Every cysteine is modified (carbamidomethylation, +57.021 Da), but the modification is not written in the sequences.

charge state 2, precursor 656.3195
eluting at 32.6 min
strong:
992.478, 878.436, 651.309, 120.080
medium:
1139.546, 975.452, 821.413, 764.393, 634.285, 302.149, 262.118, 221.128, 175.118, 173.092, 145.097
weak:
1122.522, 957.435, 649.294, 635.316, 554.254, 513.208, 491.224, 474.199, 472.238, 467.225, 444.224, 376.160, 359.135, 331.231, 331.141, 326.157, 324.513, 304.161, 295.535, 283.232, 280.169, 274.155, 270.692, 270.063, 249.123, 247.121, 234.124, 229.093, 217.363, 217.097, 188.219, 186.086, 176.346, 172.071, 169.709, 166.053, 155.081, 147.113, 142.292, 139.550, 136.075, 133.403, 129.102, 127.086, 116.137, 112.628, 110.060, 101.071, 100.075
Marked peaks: -
First choice: none found

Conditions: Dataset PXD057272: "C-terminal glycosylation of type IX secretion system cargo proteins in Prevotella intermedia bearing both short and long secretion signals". Sampled organism(s): Prevotella intermedia ATCC 25611 = DSM 20706. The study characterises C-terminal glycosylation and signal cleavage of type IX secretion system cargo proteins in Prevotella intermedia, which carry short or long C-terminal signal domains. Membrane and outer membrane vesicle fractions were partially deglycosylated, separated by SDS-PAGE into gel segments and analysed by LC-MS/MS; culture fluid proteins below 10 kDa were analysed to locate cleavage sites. Recorded for this sample: strain: ATCC 25611; medium: brain-heart infusion and tryptic soy broth with hemin, vitamin K and cysteine; time: 24 h growth. Cleaved with trypsin. For these measurements the instrument was Orbitrap Fusion Lumos.